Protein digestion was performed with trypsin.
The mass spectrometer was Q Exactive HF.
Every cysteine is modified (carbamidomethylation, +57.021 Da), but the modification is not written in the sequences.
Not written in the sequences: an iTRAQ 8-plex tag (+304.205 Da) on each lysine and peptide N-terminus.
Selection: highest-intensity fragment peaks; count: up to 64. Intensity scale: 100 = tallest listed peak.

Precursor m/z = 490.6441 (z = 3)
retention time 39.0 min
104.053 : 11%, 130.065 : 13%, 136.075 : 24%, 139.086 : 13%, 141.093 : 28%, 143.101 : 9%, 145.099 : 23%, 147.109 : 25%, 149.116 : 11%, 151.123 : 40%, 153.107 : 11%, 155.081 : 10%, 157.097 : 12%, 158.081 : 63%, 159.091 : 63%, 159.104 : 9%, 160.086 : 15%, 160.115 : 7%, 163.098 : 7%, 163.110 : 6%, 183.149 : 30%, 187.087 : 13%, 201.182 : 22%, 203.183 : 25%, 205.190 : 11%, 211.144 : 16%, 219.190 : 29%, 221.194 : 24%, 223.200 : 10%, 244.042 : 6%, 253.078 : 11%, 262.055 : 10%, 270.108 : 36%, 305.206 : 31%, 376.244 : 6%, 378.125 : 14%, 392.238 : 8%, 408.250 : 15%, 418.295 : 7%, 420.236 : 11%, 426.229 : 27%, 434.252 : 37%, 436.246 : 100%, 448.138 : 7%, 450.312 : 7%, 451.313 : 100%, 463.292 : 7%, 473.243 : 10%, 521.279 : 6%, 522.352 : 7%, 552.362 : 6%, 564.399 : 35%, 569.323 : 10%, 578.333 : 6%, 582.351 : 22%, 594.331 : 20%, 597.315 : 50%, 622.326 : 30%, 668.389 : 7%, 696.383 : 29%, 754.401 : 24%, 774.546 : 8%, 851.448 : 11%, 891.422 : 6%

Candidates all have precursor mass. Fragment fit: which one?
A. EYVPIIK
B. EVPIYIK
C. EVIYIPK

It's A: EYVPIIK.

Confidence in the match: 95%
Explained peaks: 451.313 = y1 +K, 564.399 = y2 +I, 434.252 = b1 +E, 597.315 = b2 +Y, 696.383 = b3 +V, 569.323 = a2, 668.389 = a3, 136.075 = immonium Y